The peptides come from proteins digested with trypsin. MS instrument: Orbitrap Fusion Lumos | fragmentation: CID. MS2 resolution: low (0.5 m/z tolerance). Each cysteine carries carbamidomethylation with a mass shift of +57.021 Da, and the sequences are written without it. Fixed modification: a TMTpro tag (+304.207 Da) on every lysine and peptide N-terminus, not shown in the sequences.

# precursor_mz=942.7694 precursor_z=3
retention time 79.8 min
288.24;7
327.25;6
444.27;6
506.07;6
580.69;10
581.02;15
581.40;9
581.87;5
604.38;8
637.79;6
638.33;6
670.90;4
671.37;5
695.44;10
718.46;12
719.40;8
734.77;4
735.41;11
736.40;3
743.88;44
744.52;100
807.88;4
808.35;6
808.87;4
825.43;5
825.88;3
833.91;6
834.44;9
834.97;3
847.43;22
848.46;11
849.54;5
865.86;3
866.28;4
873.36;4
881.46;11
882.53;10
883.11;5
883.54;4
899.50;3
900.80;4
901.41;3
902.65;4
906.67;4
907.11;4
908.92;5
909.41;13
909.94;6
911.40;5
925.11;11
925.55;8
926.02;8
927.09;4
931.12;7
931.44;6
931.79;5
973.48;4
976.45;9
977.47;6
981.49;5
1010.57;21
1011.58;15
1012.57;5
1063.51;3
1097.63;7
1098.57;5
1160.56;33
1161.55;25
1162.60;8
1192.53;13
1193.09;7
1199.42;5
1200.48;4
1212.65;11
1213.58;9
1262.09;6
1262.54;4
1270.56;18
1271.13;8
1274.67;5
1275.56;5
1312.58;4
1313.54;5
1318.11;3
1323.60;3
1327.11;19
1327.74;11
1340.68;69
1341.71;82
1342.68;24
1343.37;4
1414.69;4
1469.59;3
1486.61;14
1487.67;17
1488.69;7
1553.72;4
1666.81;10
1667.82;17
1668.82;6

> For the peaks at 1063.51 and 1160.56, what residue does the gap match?
Gap: 97.05 | Match: proline (P) | Residue mass: 97.05

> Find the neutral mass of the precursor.
2825.286 Da, the result of (m/z minus 1.00728) times 3.

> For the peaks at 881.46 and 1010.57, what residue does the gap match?
The two peaks differ by 129.11; this matches glutamate (E), residue mass 129.04.

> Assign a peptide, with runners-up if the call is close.
YLNWESDQPDNPSEENCGVIR
Match probability: 0.99

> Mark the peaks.
288.24: y2, 444.27: y4, 581.02: y10²⁺, 581.40: b2, 604.38: y5, 637.79: y11²⁺, 695.44: b3 or y12²⁺, 718.46: y6, 743.88: y13²⁺, 807.88: y14²⁺, 833.91: b11²⁺, 847.43: y7, 848.46: y7+i, 881.46: b4, 908.92: y16²⁺, 973.48: y17²⁺, 976.45: y8, 977.47: y8+i, 981.49: b14-H2O²⁺, 1010.57: b5, 1011.58: b5+i, 1063.51: y9, 1097.63: b6, 1098.57: b6+i, 1160.56: y10, 1161.55: y10+i, 1212.65: b7, 1213.58: b7+i, 1274.67: y11, 1275.56: y11+i, 1323.60: b8-NH3, 1340.68: b8, 1486.61: y13, 1666.81: b11

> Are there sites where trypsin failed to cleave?
No, none.